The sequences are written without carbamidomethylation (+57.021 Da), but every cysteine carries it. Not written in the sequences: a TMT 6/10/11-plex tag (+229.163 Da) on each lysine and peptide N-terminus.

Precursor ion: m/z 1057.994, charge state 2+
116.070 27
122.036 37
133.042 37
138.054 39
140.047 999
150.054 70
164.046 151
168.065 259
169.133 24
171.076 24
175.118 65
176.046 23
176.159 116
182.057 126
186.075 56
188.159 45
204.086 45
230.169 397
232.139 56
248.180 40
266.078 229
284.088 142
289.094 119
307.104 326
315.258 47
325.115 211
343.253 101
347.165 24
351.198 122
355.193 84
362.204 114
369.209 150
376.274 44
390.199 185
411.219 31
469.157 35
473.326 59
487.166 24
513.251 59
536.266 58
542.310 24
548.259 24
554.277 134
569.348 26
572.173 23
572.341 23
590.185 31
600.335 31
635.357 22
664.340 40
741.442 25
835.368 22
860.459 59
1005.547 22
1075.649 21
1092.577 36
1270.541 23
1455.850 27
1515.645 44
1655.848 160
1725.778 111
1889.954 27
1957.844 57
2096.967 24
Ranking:
1. CPLGTSSNSFASECNVR	very likely, 90%
Modified residues: only the fixed ones
Chemical formula: C83[13C]4H140N25[15N]O31S2
Theoretical neutral mass: 2113.9724 Da
Matched intensity: 18%
Bonds covered: 6 of 16
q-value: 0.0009
From protein: Laminin EGF-like domain-containing protein (NEMVEDRAFT_v1g111045, A7SAG7)
Residues: 56-72
Taxon: Nematostella vectensis
Order not shown by the fragments: P2-L3, G4-S6, S7-F10, A11-E13, C14-V16
Assigned peaks:
116.070 27 n/a
122.036 37 n/a
133.042 37 immonium C(cam)
138.054 39 n/a
140.047 999 n/a
150.054 70 n/a
164.046 151 n/a
168.065 259 n/a
169.133 24 n/a
171.076 24 n/a
175.118 65 y(1)
176.046 23 n/a
176.159 116 n/a
182.057 126 n/a
186.075 56 n/a
188.159 45 n/a
204.086 45 n/a
230.169 397 whole tag
232.139 56 n/a
248.180 40 n/a
266.078 229 n/a
284.088 142 n/a
289.094 119 n/a
307.104 326 n/a
315.258 47 n/a
325.115 211 n/a
343.253 101 n/a
347.165 24 n/a
351.198 122 n/a
355.193 84 n/a
362.204 114 a(1)
369.209 150 n/a
376.274 44 n/a
390.199 185 b(1)
411.219 31 n/a
469.157 35 n/a
473.326 59 n/a
487.166 24 n/a
513.251 59 n/a
536.266 58 n/a
542.310 24 n/a
548.259 24 y(4)
554.277 134 n/a
569.348 26 n/a
572.173 23 n/a
572.341 23 a(3)
590.185 31 n/a
600.335 31 b(3)
635.357 22 n/a
664.340 40 n/a
741.442 25 n/a
835.368 22 y(7)
860.459 59 n/a
1005.547 22 n/a
1075.649 21 n/a
1092.577 36 n/a
1270.541 23 y(11)
1455.850 27 n/a
1515.645 44 y(14)
1655.848 160 n/a
1725.778 111 y(16)
1889.954 27 n/a
1957.844 57 n/a
2096.967 24 n/a

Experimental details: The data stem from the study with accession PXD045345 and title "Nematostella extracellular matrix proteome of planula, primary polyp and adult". The biological material was derived from Nematostella vectensis. Sample details: material: decellularized mesoglea (extracellular matrix). The digesting enzyme was trypsin. Spectrometer: Q Exactive.